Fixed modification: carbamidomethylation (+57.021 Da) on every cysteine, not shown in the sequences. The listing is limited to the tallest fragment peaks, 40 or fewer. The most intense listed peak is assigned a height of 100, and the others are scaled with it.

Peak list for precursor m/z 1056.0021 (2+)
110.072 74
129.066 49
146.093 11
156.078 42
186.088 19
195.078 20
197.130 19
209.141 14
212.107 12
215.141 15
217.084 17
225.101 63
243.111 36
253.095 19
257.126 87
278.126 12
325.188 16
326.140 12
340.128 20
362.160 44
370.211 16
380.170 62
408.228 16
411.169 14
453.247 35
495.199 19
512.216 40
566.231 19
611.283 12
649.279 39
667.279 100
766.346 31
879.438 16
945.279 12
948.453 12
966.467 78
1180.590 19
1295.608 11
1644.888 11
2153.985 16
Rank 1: AGQLTSEEDTLSLVTADHSH
Certainty: very strong, 99%
Theoretical neutral mass: 2109.9815 Da
Precursor mass error: +3.9 ppm
Share of listed intensity explained: 82%
Bonds covered: 14 of 19
Residues the ladder does not order: A1-G2, T5-E8, T10-L11
Assigned peaks:
110.07: immonium H
129.07: b2
156.08: y1
186.09: int GQ
197.13: int LT-H2O
215.14: int LT
217.08: int SE
225.10: y2-H2O
243.11: y2
253.10: int DH
257.13: b3
340.13: int DHS
362.16: y3-H2O
370.21: b4
380.17: y3
453.25: b5-H2O
495.20: y4
566.23: y5
649.28: y6-H2O
667.28: y6
766.35: y7
879.44: y8
948.45: y9-H2O
966.47: y9
1180.59: y11
1295.61: y12

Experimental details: Taxonomy: Homo sapiens. The spectra were recorded with HCD fragmentation.